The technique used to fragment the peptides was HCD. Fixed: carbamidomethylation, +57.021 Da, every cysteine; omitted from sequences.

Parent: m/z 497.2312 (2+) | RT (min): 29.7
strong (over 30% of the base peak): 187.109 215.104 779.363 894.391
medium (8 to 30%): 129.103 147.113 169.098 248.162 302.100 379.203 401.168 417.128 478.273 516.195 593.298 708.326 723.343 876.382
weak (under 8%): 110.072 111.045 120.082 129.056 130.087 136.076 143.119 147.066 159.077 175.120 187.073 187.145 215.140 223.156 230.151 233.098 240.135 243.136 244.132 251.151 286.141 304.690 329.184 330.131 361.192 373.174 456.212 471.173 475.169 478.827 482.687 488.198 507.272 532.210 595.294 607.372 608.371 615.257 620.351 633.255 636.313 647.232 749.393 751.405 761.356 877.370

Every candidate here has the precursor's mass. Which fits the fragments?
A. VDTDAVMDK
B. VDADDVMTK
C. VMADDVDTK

(B)
Matched ions (b and y): 4 for A, 12 for B and 4 for C.

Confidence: very strong
Peak labels: 129.103 y1-H2O, 130.087 y1-NH3, 147.113 y1, 159.077 internal-DA-CO, 187.073 internal-DA, 187.109 a2, 215.104 b2, 230.151 y2-H2O, 233.098 internal-MT, 248.162 y2, 286.141 b3, 302.100 internal-DAD, 330.131 internal-DDV, 361.192 y3-H2O, 373.174 a4, 379.203 y3, 401.168 b4, 417.128 internal-DADD, 478.273 y4, 488.198 a5, 516.195 b5, 593.298 y5, 708.326 y6, 761.356 y7-H2O, 779.363 y7, 876.382 y8-H2O, 877.370 y8-NH3, 894.391 y8